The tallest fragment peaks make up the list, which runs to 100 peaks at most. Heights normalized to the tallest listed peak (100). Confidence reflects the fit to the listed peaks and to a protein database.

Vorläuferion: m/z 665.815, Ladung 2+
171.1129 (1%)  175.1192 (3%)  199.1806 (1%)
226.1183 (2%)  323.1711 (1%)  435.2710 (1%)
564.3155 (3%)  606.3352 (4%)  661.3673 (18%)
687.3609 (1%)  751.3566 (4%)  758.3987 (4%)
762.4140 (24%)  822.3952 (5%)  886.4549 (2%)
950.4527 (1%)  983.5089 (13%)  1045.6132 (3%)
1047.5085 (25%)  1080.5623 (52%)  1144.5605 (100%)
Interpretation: ADPPQAM[+15.9949]NALMR (0.55); or ADPPQAMNALM[+15.9949]R (0.40)
From protein: Interleukin enhancer-binding factor 3 (Ilf3, Q9Z1X4)
Protein positions: 397-408
Taxon: Mus musculus
Measured neutral mass: 1329.615 Da
Identified fragments for the leading candidate: 1144.5605 = y10, 1080.5623 = y10-CH4SO, 1047.5085 = y9, 983.5089 = y9-CH4SO, 822.3952 = y7, 751.3566 = y6, 758.3987 = y7-CH4SO, 175.1192 = y1, 886.4549 = y8-CH4SO, 226.1183 = PQ internal, 323.1711 = PPQ internal, 950.4527 = y8, 687.3609 = y6-CH4SO

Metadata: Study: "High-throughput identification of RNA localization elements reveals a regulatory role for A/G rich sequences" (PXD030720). The sample is from Mus musculus. Experimental condition: material: RNA pull-down eluate from differentiated neuronal cell lysate; extract: desthiobiotinylated RNA affinity purification. For digestion, trypsin was used. Tandem mass spectra were obtained on Q Exactive HF. The software merged each recognised isotope cluster into one peak at charge 1.